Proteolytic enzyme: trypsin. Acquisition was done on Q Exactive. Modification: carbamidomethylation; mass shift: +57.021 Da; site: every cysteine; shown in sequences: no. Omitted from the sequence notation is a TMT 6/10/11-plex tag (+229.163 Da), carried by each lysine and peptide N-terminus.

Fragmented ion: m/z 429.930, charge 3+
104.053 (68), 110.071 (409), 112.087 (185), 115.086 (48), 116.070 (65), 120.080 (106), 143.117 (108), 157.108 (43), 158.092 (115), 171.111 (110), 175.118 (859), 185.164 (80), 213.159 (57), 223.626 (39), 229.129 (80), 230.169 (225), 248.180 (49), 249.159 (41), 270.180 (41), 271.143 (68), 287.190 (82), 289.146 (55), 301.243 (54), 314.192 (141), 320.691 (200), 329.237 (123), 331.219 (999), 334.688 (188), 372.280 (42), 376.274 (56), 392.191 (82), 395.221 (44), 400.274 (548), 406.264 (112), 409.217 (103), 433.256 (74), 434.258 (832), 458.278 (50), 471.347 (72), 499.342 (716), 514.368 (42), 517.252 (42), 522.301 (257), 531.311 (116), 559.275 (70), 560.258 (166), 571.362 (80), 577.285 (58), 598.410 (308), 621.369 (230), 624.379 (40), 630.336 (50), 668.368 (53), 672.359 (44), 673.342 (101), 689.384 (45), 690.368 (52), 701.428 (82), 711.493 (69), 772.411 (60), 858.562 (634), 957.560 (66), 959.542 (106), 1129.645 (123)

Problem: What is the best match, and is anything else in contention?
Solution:
  VAVVIMDRR: firm, 99%

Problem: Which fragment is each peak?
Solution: Imm-M (104.053); Imm-R-NH3 (112.087); internal AV-CO (143.117); y_1-H2O (157.108); y_1-NH3 (158.092); internal AV (171.111); y_1 (175.118); internal VI-CO (185.164); internal VI (213.159); y_3++ (223.626); cleaved tag (230.169); internal AVV (270.180); y_4++ (289.146); a_1 (301.243); y_2-NH3 (314.192); b_1 (329.237); y_2 (331.219); a_2 (372.280); y_6++ (395.221); b_2 (400.274); a_3 (471.347); b_3 (499.342); y_4-H2O (559.275); y_4-NH3 (560.258); y_4 (577.285); b_4 (598.410); y_5-H2O (672.359); y_5-NH3 (673.342); y_5 (690.368); b_5 (711.493); y_6-NH3 (772.411); b_7 (957.560); y_8 (959.542)

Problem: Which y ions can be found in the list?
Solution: y1, y2, y3, y4, y5, y6 and y8.